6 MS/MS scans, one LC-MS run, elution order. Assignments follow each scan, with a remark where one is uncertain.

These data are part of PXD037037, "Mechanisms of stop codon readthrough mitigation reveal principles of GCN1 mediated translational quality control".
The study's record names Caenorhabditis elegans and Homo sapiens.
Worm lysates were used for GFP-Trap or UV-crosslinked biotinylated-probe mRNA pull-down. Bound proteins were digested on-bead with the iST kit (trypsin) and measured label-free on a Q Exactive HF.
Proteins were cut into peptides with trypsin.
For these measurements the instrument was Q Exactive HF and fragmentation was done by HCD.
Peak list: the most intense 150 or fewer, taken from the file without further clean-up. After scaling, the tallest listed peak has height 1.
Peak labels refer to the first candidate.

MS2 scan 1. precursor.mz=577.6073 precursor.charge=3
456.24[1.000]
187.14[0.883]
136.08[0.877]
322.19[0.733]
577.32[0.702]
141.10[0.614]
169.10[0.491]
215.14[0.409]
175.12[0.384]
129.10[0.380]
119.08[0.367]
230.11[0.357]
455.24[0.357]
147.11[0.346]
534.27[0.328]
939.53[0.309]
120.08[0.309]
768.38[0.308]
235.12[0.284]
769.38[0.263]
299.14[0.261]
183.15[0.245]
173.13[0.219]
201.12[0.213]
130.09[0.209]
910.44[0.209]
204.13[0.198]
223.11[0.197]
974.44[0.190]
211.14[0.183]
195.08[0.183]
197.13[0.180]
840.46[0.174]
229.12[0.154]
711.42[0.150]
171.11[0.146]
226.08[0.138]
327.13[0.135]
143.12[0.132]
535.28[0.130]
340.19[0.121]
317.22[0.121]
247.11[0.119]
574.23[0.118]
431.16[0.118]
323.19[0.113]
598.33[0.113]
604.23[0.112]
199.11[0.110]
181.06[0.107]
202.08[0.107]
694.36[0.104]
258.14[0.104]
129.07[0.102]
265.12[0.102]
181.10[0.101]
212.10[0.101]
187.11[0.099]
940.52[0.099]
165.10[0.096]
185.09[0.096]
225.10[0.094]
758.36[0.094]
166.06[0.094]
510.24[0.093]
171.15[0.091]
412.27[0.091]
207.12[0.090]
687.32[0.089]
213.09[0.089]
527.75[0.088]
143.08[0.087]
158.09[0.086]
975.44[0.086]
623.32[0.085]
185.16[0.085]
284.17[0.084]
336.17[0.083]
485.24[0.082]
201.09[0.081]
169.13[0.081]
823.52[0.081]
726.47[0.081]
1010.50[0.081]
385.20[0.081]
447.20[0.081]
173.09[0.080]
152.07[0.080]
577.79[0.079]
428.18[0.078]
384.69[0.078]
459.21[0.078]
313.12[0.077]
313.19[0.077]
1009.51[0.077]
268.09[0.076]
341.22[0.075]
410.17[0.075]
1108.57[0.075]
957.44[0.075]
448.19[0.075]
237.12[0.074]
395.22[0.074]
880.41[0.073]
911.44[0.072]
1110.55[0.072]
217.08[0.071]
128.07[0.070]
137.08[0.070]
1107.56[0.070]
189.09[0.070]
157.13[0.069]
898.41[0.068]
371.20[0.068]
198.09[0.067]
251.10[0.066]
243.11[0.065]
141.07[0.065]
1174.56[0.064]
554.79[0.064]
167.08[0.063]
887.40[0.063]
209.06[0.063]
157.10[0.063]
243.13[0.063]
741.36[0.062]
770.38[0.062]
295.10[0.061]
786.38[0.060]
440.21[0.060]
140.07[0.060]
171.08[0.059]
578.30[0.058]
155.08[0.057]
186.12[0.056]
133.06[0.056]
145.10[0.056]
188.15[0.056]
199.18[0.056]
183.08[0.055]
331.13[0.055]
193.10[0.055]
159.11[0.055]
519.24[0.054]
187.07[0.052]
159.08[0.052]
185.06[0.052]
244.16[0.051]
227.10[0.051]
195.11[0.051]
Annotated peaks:
- y1, 175.12
- y2, 322.19
- y4, 534.27
- y5++, 336.17
- y6, 768.38
- y6++, 384.69
- y8, 1010.50
- y9, 1107.56
- b2, 243.11
- y1-NH3, 158.09
- y7-H2O++, 440.21
- b2-H2O, 225.10
- b2-NH3, 226.08
- b3-NH3, 313.12
- b5-H2O, 604.23
- internal-EPL, 340.19
- internal-PHPD, 447.20
- imm(F), 120.08
- imm(Y), 136.08
- imm(Y) M+1, 137.08
- y2 M+1, 323.19
- y6++ M+1, 385.20
- y4 M+1, 535.28
- y6 M+1, 769.38
- y6 M+2, 770.38
- y9 M+1, 1108.57
Candidate: QNSYEPLEPHPDFR with an M+2 precursor
Confidence in the match: 0.90
Alternatives: none

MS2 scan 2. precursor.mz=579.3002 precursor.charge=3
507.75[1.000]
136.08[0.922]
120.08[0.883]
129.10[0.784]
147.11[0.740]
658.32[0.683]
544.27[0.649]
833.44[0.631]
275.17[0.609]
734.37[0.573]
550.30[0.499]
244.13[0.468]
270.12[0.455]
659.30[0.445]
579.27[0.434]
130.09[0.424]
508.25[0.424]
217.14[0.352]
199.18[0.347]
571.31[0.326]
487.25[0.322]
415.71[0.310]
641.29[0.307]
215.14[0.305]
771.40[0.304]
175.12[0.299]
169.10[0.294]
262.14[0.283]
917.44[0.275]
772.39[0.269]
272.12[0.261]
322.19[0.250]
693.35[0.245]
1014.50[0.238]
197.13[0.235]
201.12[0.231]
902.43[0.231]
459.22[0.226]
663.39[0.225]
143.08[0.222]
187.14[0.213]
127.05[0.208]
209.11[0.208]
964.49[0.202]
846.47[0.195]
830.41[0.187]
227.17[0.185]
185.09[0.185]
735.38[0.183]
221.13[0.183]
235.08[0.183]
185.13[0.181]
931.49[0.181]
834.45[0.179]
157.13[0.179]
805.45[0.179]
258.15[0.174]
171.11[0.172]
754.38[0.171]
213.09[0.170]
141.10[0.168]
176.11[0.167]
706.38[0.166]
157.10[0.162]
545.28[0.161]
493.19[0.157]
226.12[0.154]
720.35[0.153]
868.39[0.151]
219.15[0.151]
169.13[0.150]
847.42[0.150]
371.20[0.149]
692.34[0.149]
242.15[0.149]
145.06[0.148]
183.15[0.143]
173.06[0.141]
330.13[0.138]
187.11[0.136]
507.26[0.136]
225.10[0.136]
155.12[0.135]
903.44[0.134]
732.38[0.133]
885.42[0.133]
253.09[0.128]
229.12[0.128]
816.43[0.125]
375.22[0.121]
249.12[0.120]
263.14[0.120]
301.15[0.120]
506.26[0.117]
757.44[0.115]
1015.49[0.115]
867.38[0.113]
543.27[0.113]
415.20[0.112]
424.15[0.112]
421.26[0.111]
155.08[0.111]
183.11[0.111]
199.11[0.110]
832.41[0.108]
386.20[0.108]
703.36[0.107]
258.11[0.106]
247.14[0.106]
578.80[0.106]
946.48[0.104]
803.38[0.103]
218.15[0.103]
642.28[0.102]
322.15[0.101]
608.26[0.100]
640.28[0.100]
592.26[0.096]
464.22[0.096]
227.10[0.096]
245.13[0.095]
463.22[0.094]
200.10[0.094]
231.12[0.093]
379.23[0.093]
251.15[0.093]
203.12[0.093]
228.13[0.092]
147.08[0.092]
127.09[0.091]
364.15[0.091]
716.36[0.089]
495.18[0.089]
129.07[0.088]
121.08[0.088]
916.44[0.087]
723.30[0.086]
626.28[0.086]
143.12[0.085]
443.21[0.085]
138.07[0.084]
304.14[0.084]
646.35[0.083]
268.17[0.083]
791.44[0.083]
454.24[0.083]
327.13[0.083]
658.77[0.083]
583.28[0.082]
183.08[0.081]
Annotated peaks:
- y1, 147.11
- y2, 218.15
- y3, 275.17
- y5, 487.25
- y5++, 244.13
- y6, 544.27
- y7, 658.32
- y8, 771.40
- y8++, 386.20
- y9, 902.43
- b5, 571.31
- b6, 734.37
- b7, 833.44
- b8, 964.49
- y1-H2O, 129.10
- y1-NH3, 130.09
- y2-NH3, 201.12
- y3-NH3, 258.15
- y7-NH3, 641.29
- y8-NH3, 754.38
- y9-NH3, 885.42
- y9-NH3++, 443.21
- b6-H2O, 716.36
- b8-H2O, 946.48
- a6, 706.38
- a7, 805.45
- internal-GPDG, 327.13
- internal-EEA, 330.13
- internal-EAY, 364.15
- internal-EAYV, 463.22
- internal-EEAY, 493.19
- imm(Y), 136.08
- y6 M+1, 545.28
- b6 M+1, 735.38
- b7 M+1, 834.45
- y9 M+1, 903.44
Candidate: KIEEAYVMLNGPDGAK with an M+1 precursor
Confidence in the match: 0.99
Alternatives: none

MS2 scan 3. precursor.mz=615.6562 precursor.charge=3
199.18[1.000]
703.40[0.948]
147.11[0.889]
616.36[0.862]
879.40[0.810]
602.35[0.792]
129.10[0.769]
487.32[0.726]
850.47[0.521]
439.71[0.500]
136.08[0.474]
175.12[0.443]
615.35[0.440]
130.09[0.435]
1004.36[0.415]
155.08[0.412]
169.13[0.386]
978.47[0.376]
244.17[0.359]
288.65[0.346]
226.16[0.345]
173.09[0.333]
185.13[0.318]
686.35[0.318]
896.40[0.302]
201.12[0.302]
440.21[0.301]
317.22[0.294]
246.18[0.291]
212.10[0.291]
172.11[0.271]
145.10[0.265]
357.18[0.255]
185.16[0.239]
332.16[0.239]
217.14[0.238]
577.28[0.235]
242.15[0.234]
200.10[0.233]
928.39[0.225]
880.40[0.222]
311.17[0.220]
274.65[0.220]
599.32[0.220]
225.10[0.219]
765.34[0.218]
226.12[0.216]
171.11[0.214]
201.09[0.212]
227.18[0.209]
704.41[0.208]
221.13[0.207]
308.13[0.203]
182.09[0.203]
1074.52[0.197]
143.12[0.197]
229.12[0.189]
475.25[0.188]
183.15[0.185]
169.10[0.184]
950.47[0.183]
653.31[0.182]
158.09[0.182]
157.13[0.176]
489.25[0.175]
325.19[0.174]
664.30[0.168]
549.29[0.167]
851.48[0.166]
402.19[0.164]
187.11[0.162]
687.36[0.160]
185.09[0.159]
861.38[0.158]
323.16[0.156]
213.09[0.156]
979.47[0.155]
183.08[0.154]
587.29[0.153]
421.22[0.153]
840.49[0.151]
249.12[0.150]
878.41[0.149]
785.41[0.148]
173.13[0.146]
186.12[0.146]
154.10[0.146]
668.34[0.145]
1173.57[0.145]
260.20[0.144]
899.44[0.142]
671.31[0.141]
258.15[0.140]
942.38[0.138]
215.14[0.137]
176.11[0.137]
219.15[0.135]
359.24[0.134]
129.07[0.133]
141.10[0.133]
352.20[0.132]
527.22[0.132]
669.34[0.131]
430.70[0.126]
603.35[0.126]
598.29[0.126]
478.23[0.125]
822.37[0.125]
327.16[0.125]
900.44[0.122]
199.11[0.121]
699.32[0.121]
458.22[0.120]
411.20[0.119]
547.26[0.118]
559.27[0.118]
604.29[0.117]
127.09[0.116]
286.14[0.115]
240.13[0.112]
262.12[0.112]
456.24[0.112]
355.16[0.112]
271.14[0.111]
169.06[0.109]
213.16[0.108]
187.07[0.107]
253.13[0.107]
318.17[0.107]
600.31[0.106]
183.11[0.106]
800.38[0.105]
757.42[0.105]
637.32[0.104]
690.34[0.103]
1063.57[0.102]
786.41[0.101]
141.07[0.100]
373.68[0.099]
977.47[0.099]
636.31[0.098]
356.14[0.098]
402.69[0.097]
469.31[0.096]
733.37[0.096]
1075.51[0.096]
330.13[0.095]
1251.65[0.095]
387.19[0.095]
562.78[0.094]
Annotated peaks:
- y1, 147.11
- y2, 246.18
- y3, 317.22
- y5, 487.32
- y5++, 244.17
- y6, 602.35
- y7, 703.40
- y8, 850.47
- y11, 1063.57
- y13, 1251.65
- y17+++, 549.29
- b2, 200.10
- b3, 271.14
- y1-H2O, 129.10
- y1-NH3, 130.09
- y14-NH3++, 686.35
- b2-H2O, 182.09
- b2-NH3, 183.08
- b3-H2O, 253.13
- b6-NH3, 577.28
- b6-H2O++, 288.65
- b7-NH3, 664.30
- b7-H2O++, 332.16
- b9-NH3, 822.37
- b9-H2O++, 411.20
- b10-H2O, 878.41
- b10-NH3, 879.40
- b10-H2O++, 439.71
- b11-H2O, 977.47
- b11-NH3, 978.47
- b11-H2O++, 489.25
- b12-H2O++, 562.78
- b15-H2O++, 699.32
- a2, 172.11
- internal-AVS-H2O, 240.13
- internal-AAV, 242.15
- internal-AVS, 258.15
- internal-N[Deamidated]GL, 286.14
- internal-N[Deamidated]GLA, 357.18
- internal-TN[Deamidated]GL, 387.19
- b10-H2O++ M+1, 440.21
- y7 M+1, 704.41
- y8 M+1, 851.48
- b10-NH3 M+1, 880.40
- b11-NH3 M+1, 979.47
Candidate: QAAVSHSTGGVFTN[Deamidated]GLAVK
Confidence in the match: 0.90
Alternatives: none

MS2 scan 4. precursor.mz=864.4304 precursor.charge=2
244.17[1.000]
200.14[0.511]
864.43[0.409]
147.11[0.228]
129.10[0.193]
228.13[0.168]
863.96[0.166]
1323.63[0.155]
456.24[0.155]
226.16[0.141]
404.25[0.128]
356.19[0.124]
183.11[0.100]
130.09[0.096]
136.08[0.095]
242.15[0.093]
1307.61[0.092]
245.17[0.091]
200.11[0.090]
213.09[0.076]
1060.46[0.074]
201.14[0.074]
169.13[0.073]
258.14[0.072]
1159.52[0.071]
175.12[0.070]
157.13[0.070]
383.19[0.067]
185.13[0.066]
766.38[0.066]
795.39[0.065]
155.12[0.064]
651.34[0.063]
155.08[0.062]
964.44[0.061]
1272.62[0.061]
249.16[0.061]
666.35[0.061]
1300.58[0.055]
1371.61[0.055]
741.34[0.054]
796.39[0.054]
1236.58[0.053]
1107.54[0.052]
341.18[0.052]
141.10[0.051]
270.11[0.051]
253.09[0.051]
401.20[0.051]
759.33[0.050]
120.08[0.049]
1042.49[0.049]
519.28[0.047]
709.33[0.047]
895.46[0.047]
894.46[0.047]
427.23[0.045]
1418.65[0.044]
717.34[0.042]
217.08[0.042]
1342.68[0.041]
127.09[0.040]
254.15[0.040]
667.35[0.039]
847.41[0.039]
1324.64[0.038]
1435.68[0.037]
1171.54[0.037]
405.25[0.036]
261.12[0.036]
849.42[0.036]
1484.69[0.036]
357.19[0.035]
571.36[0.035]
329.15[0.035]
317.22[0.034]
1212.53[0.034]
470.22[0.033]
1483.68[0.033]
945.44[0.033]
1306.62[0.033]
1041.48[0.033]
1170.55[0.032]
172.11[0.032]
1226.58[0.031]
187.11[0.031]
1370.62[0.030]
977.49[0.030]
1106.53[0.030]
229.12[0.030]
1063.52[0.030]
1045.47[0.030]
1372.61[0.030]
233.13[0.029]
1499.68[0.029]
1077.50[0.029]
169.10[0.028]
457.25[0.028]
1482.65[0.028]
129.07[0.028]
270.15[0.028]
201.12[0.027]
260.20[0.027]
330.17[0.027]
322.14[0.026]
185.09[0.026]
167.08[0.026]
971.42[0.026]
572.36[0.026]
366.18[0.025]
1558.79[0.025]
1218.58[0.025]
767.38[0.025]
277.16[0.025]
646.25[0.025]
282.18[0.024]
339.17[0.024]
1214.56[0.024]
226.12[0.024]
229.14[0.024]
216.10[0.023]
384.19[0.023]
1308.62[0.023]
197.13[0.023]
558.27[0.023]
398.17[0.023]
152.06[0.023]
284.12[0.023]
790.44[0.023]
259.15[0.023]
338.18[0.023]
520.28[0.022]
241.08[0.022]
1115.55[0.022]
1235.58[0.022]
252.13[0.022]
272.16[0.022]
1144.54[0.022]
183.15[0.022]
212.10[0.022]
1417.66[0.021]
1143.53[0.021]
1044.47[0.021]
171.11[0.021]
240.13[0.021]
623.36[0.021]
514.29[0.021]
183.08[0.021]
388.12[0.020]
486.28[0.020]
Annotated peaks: none
Candidate: unknown

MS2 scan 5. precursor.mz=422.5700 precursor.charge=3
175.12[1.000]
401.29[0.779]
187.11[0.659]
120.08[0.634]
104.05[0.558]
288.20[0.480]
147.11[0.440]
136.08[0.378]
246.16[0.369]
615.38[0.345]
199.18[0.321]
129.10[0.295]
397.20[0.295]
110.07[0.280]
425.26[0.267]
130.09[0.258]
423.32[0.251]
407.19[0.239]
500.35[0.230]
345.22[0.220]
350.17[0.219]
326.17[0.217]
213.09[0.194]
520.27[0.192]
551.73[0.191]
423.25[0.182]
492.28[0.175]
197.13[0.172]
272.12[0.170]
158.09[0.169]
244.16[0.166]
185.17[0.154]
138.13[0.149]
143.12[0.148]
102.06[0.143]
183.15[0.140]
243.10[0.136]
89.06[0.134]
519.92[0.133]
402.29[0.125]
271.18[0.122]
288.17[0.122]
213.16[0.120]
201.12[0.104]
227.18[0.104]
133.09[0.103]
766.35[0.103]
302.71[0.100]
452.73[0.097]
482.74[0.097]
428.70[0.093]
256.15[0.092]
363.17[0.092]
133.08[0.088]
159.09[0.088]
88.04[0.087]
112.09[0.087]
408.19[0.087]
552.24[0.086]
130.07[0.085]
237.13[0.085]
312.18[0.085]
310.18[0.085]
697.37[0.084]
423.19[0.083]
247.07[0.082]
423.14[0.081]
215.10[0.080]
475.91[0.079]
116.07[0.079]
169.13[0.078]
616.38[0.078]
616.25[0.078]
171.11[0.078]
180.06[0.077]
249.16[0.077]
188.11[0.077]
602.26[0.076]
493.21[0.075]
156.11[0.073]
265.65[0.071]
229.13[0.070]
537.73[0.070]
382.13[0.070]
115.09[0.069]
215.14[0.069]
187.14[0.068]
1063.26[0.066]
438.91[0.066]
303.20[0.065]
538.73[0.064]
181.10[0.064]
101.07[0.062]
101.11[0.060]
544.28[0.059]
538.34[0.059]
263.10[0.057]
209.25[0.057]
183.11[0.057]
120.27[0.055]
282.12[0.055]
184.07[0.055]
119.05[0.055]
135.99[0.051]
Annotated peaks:
- y1, 175.12
- y2, 288.20
- y3, 401.29
- y4, 500.35
- y5, 615.38
- b2, 350.17
- b3, 407.19
- b4, 520.27
- b6, 766.35
- y1-NH3, 158.09
- y2-NH3, 271.18
- a4, 492.28
- imm(D), 88.04
- imm(M), 104.05
- imm(R-NH3), 112.09
- imm(Y), 136.08
- y3 M+1, 402.29
- b3 M+1, 408.19
- y5 M+1, 616.38
Candidate: YK[Carboxymethyl]GIMDVLIR
Confidence in the match: 0.70
Alternatives: anything else (prob. 0.30)

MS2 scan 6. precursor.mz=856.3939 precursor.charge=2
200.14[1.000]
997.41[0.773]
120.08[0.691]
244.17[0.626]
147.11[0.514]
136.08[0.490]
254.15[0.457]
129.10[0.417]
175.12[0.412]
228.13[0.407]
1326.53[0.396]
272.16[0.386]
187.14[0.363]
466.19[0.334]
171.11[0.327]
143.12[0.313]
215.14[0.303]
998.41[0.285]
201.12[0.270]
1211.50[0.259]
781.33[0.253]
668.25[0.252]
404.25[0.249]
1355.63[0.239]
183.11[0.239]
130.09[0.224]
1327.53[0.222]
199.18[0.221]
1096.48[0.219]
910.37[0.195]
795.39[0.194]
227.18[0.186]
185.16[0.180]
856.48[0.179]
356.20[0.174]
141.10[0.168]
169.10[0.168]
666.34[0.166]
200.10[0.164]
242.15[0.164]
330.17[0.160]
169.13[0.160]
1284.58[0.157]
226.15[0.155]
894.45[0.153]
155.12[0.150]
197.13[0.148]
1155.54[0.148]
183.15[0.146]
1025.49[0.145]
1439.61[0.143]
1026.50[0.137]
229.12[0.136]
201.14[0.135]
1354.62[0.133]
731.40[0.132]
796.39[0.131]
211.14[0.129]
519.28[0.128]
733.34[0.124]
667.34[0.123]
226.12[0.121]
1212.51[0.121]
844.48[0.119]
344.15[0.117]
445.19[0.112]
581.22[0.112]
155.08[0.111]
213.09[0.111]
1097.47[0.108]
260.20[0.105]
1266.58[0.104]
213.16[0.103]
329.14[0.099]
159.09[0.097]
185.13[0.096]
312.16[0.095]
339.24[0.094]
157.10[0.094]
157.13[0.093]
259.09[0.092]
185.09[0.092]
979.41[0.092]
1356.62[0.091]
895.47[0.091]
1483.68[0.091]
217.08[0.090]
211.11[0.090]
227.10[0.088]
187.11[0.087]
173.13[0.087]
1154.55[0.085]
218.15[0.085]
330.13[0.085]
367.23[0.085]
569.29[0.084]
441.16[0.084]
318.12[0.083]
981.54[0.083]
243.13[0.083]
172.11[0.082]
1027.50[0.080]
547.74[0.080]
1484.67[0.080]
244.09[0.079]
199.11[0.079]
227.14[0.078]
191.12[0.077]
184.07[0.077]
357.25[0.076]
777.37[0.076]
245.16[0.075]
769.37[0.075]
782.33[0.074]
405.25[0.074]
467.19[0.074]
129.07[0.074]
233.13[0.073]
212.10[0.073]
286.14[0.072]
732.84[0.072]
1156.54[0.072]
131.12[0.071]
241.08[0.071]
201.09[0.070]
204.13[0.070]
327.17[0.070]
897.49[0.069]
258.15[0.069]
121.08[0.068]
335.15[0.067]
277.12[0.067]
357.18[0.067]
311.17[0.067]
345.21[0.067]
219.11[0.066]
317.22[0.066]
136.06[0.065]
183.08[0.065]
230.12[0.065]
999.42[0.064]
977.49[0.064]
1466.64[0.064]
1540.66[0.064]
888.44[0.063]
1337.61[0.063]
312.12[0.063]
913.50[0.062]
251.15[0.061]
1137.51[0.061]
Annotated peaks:
- y1, 175.12
- y2, 335.15
- y3, 466.19
- y4, 581.22
- y5, 668.25
- y6, 781.33
- y7, 910.37
- y8, 997.41
- y9, 1096.48
- y10, 1211.50
- y11, 1326.53
- y12, 1439.61
- y13, 1540.66
- b2, 171.11
- b3, 272.16
- y2-NH3, 318.12
- y8-H2O, 979.41
- b3-H2O, 254.15
- b4-H2O, 367.23
- a2, 143.12
- a3, 244.17
- internal-TLD-H2O, 312.16
- internal-TLD, 330.17
- internal-LDD, 344.15
- internal-TLDD, 445.19
- y3 M+1, 467.19
- y6 M+1, 782.33
- y8 M+1, 998.41
- y8 M+2, 999.42
- y9 M+1, 1097.47
- y11 M+1, 1327.53
Candidate: GLTLDDVSELSDMC[Carbamidomethyl]R with an M+1 precursor
Confidence in the match: 0.99
Alternatives: none